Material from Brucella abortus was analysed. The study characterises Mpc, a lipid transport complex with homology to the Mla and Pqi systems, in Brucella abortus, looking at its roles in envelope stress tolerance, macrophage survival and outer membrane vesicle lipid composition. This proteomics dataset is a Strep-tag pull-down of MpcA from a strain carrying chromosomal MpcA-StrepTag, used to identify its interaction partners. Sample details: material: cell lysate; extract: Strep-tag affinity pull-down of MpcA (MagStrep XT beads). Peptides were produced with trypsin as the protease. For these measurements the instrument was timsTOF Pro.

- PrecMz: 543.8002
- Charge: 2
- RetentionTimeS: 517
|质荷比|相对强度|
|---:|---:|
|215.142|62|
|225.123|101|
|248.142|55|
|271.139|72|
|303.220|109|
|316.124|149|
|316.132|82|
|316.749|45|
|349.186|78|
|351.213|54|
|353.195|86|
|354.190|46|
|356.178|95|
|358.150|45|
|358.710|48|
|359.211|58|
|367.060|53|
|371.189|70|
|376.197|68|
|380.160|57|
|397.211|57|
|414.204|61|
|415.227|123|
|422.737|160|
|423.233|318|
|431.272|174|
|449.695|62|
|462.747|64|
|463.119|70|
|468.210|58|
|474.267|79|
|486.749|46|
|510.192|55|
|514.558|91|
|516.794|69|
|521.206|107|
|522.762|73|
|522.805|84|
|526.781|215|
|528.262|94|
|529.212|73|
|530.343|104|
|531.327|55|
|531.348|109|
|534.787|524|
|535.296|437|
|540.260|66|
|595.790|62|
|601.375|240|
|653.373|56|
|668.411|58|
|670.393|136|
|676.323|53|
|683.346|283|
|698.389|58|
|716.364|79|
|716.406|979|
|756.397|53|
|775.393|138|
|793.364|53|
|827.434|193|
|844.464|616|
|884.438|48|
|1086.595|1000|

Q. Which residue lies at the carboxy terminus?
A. The residue is arginine (R).

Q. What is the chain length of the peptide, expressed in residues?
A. 9 residues.

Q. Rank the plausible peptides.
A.
1. ELQDAVQKR - 99%

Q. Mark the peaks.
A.
431.272  y3 +QKR
530.343  y4 +V
601.375  y5 +A
716.406  y6 +D
358.710  y6 2+
844.464  y7 +Q
422.737  y7 2+
371.189  b3 +ELQ
698.389  y6-H2O
827.434  y7-NH3
225.123  b2-H2O
468.210  b4-H2O
215.142  a2
534.787  p-H2O 2+
1086.595  p

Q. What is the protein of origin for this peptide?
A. Invasion associated locus B family protein (BruAb2_0649, Q577X4), residues 177 to 185.

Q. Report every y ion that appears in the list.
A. y3, y4, y5, y6 and y7.

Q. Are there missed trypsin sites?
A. 1 missed, following K8.